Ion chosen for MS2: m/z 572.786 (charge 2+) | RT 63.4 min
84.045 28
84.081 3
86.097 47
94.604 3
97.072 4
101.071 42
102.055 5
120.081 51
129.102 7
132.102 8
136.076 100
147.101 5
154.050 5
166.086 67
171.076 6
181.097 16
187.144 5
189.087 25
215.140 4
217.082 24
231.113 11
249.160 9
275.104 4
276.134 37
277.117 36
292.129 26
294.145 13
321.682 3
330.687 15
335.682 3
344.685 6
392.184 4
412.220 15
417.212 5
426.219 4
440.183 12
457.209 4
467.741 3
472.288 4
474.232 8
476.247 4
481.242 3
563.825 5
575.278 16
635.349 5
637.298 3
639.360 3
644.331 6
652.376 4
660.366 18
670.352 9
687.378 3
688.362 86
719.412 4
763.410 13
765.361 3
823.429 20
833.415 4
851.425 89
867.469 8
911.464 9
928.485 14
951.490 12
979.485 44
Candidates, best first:
  SETRTIYQF	near certain
PTMs: none
Theoretical neutral mass: 1143.5560 Da
Backbone bonds with an ion: 6 of 8
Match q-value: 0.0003
Protein: Tyrosine-protein phosphatase non-receptor type 22 (PTPN22, Q9Y2R2)
Protein's organism: Homo sapiens
Assigned peaks: 84.045 = imm E-H2O | 86.097 = imm L/I | 101.071 = imm Q | 102.055 = imm E | 120.081 = imm F | 136.076 = imm Y | 166.086 = y1 | 187.144 = internal TI-CO | 189.087 = a2 | 215.140 = internal TI | 217.082 = b2 | 276.134 = y2-H2O | 277.117 = y2-NH3 | 292.129 = internal YQ | 294.145 = y2 | 335.682 = b6-H2O++ | 344.685 = b6++ | 417.212 = b7-H2O++ | 426.219 = b7++ | 440.183 = y3-NH3 | 457.209 = y3 | 472.288 = internal TRTI | 474.232 = b4 | 481.242 = b8-H2O++ | 575.278 = b5 | 660.366 = a6 | 670.352 = b6-H2O | 688.362 = b6 | 823.429 = a7 | 833.415 = b7-H2O | 851.425 = b7 | 911.464 = y7-NH3 | 928.485 = y7 | 951.490 = a8 | 979.485 = b8

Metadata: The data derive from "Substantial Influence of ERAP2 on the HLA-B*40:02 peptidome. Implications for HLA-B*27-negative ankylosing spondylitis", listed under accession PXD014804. Sample from Homo sapiens. Recorded for this sample: strain: HMy2.C1R transfected with HLA-B*40:02; material: B lymphoblastoid cells; extract: HLA class I-bound peptides (W6/32 immunoaffinity, acid elution). The peptides were analyzed without enzymatic digestion. The instrument in this experiment was Q Exactive; ions were fragmented by HCD.